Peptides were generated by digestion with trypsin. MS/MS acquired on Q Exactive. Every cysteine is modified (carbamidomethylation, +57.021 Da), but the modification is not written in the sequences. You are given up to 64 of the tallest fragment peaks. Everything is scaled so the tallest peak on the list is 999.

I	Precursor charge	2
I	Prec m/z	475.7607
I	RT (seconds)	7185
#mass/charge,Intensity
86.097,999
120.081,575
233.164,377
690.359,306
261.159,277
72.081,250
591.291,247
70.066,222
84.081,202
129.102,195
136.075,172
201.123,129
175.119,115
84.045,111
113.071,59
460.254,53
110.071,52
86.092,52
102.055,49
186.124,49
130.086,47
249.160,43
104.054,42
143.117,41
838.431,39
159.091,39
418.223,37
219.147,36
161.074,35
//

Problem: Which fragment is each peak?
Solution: 72.08 = V immonium, 84.05 = E-H2O immonium, 86.10 = L/I immonium, 102.06 = E immonium, 104.05 = M immonium, 120.08 = F immonium, 175.12 = y1, 233.16 = a2, 261.16 = b2, 460.25 = y4, 591.29 = y5, 690.36 = y6

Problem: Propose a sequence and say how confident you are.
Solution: {"LFVMEVGR": "good, 95%"}

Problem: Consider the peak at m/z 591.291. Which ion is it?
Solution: The ion y5 gives the peak at m/z 591.291; it corresponds to the last 5 residues (MEVGR), charge 1+.